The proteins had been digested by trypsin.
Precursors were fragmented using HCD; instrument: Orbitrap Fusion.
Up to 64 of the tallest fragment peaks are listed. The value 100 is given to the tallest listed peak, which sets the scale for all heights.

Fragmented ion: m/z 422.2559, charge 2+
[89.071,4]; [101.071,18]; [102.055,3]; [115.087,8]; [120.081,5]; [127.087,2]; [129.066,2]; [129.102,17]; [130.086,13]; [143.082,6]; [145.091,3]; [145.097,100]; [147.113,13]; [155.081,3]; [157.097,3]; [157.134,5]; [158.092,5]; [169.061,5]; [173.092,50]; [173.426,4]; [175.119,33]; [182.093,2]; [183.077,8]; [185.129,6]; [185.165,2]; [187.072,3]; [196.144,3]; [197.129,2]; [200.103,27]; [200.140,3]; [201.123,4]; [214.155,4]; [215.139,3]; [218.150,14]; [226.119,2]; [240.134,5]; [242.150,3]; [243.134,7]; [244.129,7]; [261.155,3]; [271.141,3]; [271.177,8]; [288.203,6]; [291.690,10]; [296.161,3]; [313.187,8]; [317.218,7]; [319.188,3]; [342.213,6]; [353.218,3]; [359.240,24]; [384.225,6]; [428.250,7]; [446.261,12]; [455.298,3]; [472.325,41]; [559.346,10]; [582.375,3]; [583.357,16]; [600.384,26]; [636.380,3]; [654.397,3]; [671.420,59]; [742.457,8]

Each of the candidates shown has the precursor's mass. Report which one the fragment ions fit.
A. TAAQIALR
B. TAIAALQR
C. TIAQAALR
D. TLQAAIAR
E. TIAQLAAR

A = TAAQIALR. Compare the matched b and y ions: 9 for A, 5 for B, 5 for C, 4 for D and 3 for E.

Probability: 0.99
Peak assignments:
175.119: y1
288.203: y2
359.240: y3
472.325: y4
600.384: y5
671.420: y6
742.457: y7
173.092: b2
244.129: b3
158.092: y1-NH3
271.177: y2-NH3
342.213: y3-NH3
455.298: y4-NH3
583.357: y5-NH3
654.397: y6-NH3
155.081: b2-H2O
226.119: b3-H2O
145.097: a2
115.087: internal AA-CO
143.082: internal AA
157.134: internal IA-CO
185.129: internal IA
200.103: internal AQ
214.155: internal QI-CO
242.150: internal QI
271.141: internal AAQ
313.187: internal AQI
384.225: internal AAQI
101.071: immonium Q